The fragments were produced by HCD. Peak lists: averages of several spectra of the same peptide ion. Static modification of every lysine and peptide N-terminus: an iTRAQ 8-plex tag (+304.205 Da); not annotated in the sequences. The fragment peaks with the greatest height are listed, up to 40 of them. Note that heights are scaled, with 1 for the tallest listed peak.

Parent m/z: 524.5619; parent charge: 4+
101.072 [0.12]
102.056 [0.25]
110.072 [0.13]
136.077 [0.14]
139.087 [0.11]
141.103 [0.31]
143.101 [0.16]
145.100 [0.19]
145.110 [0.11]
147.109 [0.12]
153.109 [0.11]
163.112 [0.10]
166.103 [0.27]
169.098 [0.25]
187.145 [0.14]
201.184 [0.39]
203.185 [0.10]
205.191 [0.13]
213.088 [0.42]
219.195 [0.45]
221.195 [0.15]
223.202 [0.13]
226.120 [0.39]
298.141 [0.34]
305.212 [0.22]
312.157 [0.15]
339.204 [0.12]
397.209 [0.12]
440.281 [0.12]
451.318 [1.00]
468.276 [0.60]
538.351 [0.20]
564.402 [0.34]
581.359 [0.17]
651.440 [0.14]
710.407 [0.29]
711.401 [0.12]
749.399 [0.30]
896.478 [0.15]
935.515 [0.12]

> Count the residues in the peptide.
A total of 13 residues.

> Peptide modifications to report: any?
Negative.

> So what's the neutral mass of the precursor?
From (m/z − 1.00728) × 4 we get 2094.218 Da.

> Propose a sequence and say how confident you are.
1. YIEPQLPDVATLK 99%

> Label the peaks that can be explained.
{"451.32": "y1+", "564.40": "y2+", "468.28": "b1+", "581.36": "b2+", "710.41": "b3+", "935.52": "b5+", "440.28": "a1+", "312.16": "internal-PDV", "339.20": "internal-PQL", "101.07": "immonium Q", "102.06": "immonium E", "136.08": "immonium Y", "305.21": "tag ion", "711.40": "b3+ isotope"}

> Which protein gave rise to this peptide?
Penicillin-binding protein 1A (mrcA, P02918), residues 28 to 40.

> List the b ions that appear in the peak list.
b1, b2, b3 and b5.